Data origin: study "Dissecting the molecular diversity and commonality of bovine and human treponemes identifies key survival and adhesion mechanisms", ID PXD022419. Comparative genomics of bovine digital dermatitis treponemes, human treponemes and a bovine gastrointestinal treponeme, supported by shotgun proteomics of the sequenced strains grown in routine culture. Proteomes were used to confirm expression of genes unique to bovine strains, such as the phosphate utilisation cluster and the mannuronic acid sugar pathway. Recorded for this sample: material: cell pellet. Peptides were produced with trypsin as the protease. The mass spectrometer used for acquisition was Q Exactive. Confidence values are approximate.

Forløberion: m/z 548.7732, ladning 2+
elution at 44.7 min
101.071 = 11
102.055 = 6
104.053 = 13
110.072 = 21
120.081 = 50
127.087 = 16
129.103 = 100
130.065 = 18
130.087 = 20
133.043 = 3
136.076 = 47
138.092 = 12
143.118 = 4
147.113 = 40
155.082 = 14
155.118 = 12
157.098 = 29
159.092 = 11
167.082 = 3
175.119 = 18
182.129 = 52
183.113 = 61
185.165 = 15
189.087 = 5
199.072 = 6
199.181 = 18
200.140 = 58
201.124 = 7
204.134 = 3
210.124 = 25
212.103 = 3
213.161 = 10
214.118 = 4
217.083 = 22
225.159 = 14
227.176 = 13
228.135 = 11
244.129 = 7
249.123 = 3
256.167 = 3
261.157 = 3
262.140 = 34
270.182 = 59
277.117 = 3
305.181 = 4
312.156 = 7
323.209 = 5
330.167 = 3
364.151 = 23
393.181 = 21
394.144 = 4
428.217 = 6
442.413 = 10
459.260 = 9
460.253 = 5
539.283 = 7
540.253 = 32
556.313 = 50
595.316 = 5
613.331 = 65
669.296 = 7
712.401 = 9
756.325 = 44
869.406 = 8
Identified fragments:
147.113  y1
262.140  y2
393.181  y3
540.253  y4
669.296  y5
756.325  y6
869.406  y7
228.135  b2
129.103  y1-H2O
130.087  y1-NH3
244.129  y2-H2O
210.124  b2-H2O
323.209  b3-H2O
539.283  b5-H2O
101.071  a1
200.140  a2
312.156  internal ISE-H2O
330.167  internal ISE
364.151  internal SEF
394.144  internal FMD
102.055  imm(E)
104.053  imm(M)
120.081  imm(F)
Sequence: QVISEFMDK
Probability correct: 99%
Mods: none
Monoisotopic mass: 1095.5270 Da
Protein match: Cytidine deaminase (cdd, A0A0B7GU27)
Position in protein: 96-104
Measured neutral mass: 1095.532 Da
Order not shown by the fragments: Q1-V2
Probably co-isolated: GVLLVGPPGTGK/2 at m/z 547.83, with b2 157.098, y2 204.134, b3 270.182, y3 305.181, y5 459.260, y6 556.313, y7 613.331, y8 712.401